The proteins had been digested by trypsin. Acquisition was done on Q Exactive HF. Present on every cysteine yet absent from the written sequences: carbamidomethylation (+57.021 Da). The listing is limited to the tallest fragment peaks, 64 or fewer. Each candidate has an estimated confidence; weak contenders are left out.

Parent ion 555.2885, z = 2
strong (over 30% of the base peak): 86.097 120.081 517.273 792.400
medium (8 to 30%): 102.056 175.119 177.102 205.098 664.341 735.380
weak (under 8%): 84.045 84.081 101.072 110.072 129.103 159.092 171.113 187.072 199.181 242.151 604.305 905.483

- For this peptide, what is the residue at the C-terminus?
  It is arginine (R).

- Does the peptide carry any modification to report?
  No, none to report.

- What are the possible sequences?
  {"GFLGAFPSASR": 0.99}

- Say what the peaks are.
  immonium L/I 86.097, immonium F 120.081, internal LG 171.113, y1 175.119, a2 177.102, b2 205.098, internal LGA 242.151, y5 517.273, y6 664.341, y7 735.380, y8 792.400, y9 905.483

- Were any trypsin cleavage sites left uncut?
  Count: 0.